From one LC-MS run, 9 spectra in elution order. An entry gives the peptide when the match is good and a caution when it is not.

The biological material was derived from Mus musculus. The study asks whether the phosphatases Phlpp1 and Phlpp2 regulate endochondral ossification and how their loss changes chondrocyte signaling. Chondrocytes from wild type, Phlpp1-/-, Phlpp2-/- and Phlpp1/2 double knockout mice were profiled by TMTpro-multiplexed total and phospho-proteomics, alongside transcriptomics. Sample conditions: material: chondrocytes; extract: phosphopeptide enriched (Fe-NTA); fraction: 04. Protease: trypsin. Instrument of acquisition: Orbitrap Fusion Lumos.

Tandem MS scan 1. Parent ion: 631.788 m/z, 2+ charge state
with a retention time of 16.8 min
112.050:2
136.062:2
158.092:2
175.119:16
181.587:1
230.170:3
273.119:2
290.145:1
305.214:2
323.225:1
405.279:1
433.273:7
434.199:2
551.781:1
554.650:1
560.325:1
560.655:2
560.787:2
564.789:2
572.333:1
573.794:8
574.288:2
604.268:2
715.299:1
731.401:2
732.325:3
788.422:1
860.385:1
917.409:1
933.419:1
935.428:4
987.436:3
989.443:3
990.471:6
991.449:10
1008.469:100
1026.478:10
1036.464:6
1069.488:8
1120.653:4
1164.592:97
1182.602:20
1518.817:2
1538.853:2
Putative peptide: [+304.2071]-QQS[+79.9663]TGSDR
Est. probability: 0.60
Other possibilities: [+304.2071]-QQST[+79.9663]GSDR (0.30)
The site of the modification is ambiguous.
Assignments (best match):
y1-NH3: 158.092
y1: 175.119
y2-NH3: 273.119
y2: 290.145
whole tag: 305.214
a1: 405.279
b1: 433.273
y4: 434.199
y6-H3PO4: 604.268
b4-H3PO4: 731.401
y7-H3PO4: 732.325
b5-H3PO4: 788.422
b7-H3PO4: 990.471

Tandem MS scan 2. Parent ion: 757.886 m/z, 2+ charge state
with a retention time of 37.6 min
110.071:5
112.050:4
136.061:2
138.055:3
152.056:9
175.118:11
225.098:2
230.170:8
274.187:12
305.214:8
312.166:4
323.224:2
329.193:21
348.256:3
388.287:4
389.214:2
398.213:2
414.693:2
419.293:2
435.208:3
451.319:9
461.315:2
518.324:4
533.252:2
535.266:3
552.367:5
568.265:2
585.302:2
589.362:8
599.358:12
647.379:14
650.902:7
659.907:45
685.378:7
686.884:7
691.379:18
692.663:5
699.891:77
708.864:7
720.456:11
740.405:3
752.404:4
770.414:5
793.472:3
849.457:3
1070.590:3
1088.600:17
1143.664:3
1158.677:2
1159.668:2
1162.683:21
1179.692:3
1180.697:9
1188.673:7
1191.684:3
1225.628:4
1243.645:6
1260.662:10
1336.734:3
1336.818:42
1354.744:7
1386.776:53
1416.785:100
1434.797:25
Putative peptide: [+304.2071]-RADALTSS[+79.9663]PGR
Est. probability: 0.75
Other possibilities: [+304.2071]-RADALTS[+79.9663]SPGR (0.10)
The site of the modification is ambiguous.
Assignments (best match):
y1: 175.118
whole tag: 305.214
y3-NH3: 312.166
y3: 329.193
y4-H3PO4: 398.213
b1: 461.315
b3: 647.379
y8-H3PO4: 770.414
b8-H3PO4: 1088.600

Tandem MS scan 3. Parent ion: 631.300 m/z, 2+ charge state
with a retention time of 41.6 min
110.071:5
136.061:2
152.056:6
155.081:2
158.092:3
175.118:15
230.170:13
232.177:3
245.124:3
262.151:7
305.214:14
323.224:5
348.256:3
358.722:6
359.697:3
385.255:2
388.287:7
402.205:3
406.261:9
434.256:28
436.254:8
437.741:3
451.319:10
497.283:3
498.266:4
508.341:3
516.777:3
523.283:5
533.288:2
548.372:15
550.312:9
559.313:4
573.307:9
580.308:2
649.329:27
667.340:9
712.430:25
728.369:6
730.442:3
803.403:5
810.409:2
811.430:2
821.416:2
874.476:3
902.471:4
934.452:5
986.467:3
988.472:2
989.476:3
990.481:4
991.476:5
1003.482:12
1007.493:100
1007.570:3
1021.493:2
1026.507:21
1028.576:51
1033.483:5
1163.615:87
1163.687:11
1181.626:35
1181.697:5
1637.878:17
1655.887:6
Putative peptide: [+304.2071]-MSGS[+79.9663]PGVSR
Est. probability: 0.90
Molecular formula: C42[13C]7H86N13[15N]2O19PS
Assignments:
y1-NH3: 158.092
y1: 175.118
y2-NH3: 245.124
y2: 262.151
whole tag: 305.214
b1: 436.254
y5-H2O: 497.283
y5-NH3: 498.266
b2: 523.283
b3: 580.308
b4-H3PO4: 649.329
y8-H3PO4: 728.369
b6-H3PO4: 803.403
b7-H3PO4: 902.471

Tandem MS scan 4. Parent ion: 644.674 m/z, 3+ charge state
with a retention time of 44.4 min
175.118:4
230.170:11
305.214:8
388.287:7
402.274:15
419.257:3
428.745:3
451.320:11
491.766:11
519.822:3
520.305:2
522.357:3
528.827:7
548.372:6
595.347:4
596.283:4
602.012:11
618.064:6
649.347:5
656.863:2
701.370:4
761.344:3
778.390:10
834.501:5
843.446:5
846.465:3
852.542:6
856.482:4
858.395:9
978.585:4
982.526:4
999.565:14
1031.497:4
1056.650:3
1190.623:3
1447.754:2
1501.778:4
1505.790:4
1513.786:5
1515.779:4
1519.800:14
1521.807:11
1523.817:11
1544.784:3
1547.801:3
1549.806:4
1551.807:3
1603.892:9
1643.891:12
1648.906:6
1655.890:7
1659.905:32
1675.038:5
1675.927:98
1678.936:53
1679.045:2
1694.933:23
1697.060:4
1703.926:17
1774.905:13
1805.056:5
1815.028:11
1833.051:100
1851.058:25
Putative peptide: [+304.2071]-NTEEPSS[+79.9663]PVRK[+304.2071]
Est. probability: 0.80
Other possibilities: [+304.2071]-NTEEPS[+79.9663]SPVRK[+304.2071] (0.10)
The site of the modification is ambiguous.
Assignments (best match):
whole tag: 305.214
y4²⁺: 402.274
b1: 419.257
y1: 451.320
b2: 520.305
y7-H3PO4²⁺: 528.827
b3: 649.347
b4: 778.390
b7-H3PO4: 1031.497
y7-H3PO4: 1056.650

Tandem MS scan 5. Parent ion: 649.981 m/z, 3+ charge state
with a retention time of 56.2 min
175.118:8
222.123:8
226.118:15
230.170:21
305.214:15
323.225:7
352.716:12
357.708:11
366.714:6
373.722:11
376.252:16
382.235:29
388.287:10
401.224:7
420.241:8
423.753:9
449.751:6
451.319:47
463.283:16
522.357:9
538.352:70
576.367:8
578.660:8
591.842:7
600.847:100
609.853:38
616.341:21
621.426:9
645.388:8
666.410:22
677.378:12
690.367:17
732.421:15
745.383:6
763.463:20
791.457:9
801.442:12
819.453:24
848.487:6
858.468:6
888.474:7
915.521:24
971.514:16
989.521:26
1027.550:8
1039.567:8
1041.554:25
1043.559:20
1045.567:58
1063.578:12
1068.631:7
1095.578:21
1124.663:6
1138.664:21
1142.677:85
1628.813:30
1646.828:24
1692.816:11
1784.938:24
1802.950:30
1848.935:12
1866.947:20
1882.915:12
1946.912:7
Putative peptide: [+304.2071]-ASLS[+79.9663]SSST[+79.9663]PQSK[+304.2071]
Est. probability: 0.65
Other possibilities: [+304.2071]-ASLSS[+79.9663]SST[+79.9663]PQSK[+304.2071] (0.25)
The site of the modification is ambiguous.
Assignments (best match):
whole tag: 305.214
y4-NH3²⁺: 373.722
b1: 376.252
y4²⁺: 382.235
y5-H3PO4²⁺: 423.753
y1: 451.319
b2: 463.283
y2: 538.352
b3: 576.367
b4-H3PO4: 645.388
y3: 666.410
b5-H3PO4: 732.421
y4: 763.463
b6-H3PO4: 819.453

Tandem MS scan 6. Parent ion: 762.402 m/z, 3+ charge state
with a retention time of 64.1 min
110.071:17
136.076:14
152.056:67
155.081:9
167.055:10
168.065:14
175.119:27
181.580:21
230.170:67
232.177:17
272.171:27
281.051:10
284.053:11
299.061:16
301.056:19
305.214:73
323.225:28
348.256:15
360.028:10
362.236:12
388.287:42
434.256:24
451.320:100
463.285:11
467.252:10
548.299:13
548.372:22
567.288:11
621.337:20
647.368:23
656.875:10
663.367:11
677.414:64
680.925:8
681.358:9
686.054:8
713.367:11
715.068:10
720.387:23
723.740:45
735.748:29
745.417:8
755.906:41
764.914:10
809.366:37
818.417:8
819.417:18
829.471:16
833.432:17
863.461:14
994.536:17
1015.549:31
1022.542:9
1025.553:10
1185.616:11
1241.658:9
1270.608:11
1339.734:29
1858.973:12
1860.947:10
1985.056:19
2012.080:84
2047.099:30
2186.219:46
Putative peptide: [+304.2071]-EMEDK[+304.2071]VTS[+79.9663]PEK[+304.2071]
Est. probability: 0.85
Other possibilities: [+304.2071]-EMEDK[+304.2071]VT[+79.9663]SPEK[+304.2071] (0.15)
The site of the modification is ambiguous.
Molecular formula: C77[13C]21H165N16[15N]6O34PS
Assignments (best match):
whole tag: 305.214
b1: 434.256
y1: 451.320
b5²⁺: 621.337
y3: 677.414
b8-H3PO4²⁺: 755.906
b4: 809.366
b5: 1241.658

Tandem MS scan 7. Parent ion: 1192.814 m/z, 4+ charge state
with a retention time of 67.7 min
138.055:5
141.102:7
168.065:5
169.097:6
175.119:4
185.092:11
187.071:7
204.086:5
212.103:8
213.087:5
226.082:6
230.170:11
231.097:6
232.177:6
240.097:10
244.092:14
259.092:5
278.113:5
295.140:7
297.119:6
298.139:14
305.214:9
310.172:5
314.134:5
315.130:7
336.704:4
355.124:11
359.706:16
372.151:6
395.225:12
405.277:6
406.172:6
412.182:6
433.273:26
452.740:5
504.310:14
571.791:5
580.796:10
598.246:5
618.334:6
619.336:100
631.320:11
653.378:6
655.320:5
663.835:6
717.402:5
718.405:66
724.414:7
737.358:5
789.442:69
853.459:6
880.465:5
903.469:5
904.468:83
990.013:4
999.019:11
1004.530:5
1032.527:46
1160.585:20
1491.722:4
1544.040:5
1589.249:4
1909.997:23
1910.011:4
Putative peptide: [+304.2071]-QADVADQQTTELPAENGETENQS[+79.9663]PASEEEK[+304.2071]EAK[+304.2071]SD
Est. probability: 0.55
Other possibilities: [+304.2071]-QADVADQQTTELPAENGETENQSPAS[+79.9663]EEEK[+304.2071]EAK[+304.2071]SD (0.35)
The site of the modification is ambiguous.
Assignments (best match):
int(PA-CO): 141.102
int(PA): 169.097
int(AD): 187.071
int(TE-H2O): 213.087
int(TE): 231.097
int(DQ): 244.092
int(EE): 259.092
int(PAE): 298.139
whole tag: 305.214
int(ADQ): 315.130
int(DQQ): 372.151
a1: 405.277
int(PAEN): 412.182
b1: 433.273
b2: 504.310
int(PAENGE): 598.246
b3: 619.336
y3: 653.378
b4: 718.405
y4: 724.414
b5: 789.442
y5: 853.459
y10²⁺: 880.465
b6: 904.468
y13-H3PO4²⁺: 999.019
a7: 1004.530
b7: 1032.527
b8: 1160.585
b11: 1491.722
y12-H2O: 1909.997

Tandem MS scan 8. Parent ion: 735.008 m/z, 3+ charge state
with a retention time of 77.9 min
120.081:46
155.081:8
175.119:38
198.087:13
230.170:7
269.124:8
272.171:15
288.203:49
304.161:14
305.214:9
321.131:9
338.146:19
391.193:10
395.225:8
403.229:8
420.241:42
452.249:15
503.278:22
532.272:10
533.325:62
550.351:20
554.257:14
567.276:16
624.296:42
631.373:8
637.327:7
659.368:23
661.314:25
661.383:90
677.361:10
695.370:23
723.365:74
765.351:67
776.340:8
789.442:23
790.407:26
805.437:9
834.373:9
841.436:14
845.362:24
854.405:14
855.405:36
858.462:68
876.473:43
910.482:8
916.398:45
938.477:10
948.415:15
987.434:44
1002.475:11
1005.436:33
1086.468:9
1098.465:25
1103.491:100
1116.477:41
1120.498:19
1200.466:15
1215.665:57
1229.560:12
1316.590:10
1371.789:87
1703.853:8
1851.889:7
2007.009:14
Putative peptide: [+304.2071]-DLQQSIEAAS[+79.9663]DEEDLR
Est. probability: 0.99
Molecular formula: C81[13C]7H145N22[15N]2O39P
Assignments:
y1: 175.119
y2: 288.203
whole tag: 305.214
y3: 403.229
b1: 420.241
y4: 532.272
b2: 533.325
y5: 661.314
b3: 661.383
y6: 776.340
b4: 789.442
y7-H3PO4: 845.362
b5-H2O: 858.462
b5: 876.473
y8-H3PO4: 916.398
y9-H3PO4: 987.434
y10-H3PO4: 1116.477
y11-H3PO4: 1229.560
y12-H3PO4: 1316.590

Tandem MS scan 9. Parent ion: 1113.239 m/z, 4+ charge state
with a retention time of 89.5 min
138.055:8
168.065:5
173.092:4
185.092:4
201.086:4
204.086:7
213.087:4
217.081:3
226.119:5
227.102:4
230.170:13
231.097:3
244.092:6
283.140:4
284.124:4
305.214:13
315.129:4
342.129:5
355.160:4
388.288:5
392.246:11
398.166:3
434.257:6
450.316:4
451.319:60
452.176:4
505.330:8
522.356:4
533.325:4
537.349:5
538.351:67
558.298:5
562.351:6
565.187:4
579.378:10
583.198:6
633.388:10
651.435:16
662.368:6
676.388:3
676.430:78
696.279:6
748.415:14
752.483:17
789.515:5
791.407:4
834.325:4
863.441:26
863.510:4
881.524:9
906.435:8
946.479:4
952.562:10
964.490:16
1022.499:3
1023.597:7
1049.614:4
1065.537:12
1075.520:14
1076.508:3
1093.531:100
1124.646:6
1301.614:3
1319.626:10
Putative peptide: [+304.2071]-SLQDDTEPENGS[+79.9663]DIS[+79.9663]SAENEQTEADQATAAETLSK[+304.2071]
Est. probability: 0.25
Other possibilities: [+304.2071]-SLQDDTEPENGS[+79.9663]DISS[+79.9663]AENEQTEADQATAAETLSK[+304.2071] (0.20); [+304.2071]-SLQDDTEPENGSDIS[+79.9663]S[+79.9663]AENEQTEADQATAAETLSK[+304.2071] (0.20); [+304.2071]-SLQDDTEPENGS[+79.9663]DISSAENEQT[+79.9663]EADQATAAETLSK[+304.2071] (0.10)
The site of the modification is ambiguous.
Assignments (best match):
int(AT): 173.092
int(AE): 201.086
int(TE-H2O): 213.087
int(DT): 217.081
int(EP): 227.102
int(TE): 231.097
int(QD): 244.092
whole tag: 305.214
int(AEN): 315.129
b1: 392.246
int(PENG): 398.166
y1: 451.319
b2: 505.330
y2: 538.351
b3: 633.388
y3: 651.435
y10²⁺: 662.368
b4: 748.415
y4: 752.483
b5: 863.441
y5-H2O: 863.510
y5: 881.524
b6-H2O: 946.479
y6: 952.562
b6: 964.490
y7: 1023.597
a7: 1065.537
b7-H2O: 1075.520
b7-NH3: 1076.508
b7: 1093.531
y8: 1124.646
b9-H2O: 1301.614
b9: 1319.626